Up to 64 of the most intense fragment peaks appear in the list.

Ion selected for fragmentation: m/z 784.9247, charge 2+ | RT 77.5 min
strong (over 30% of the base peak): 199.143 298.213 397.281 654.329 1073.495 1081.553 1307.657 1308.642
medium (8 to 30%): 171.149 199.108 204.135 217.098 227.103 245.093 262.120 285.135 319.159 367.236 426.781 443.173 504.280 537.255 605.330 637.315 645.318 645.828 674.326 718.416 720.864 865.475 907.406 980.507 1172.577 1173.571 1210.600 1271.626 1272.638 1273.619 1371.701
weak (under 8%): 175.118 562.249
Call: VVVVVPNEEDWKR
Chance of being right: 0.90
Not ruled out: n/a
PTMs: none | Formula: C71H113N19O21 | Bond coverage: 5 of 12 | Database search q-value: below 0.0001 | Source protein: Heterogeneous nuclear ribonucleoprotein U-like protein 2 (Hnrnpul2, Q00PI9) | Position in protein: 557-569 | Order taken from the database: P6-K12
Identified fragments:
mz,ion
1073.495,y_8
298.213,b_3
199.143,b_2
397.281,b_4
171.149,a_2
537.255,y_8²⁺
1272.638,y_10 M+1
1173.571,y_9 M+1
1172.577,y_9
1271.626,y_10
175.118,y_1
Apparently also in the isolation window: FNPETDFLTGKDGK, charge 2, m/z 784.88; its peaks: y_2 204.135, b_2 262.120, y_3 319.159, y_5 504.280, y_8 865.475, y_9 980.507, y_10 1081.553, y_11 1210.600

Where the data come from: Derived from Mus musculus. Cleaved with trypsin. Tandem mass spectra were obtained on Orbitrap Exploris 480 by means of HCD fragmentation.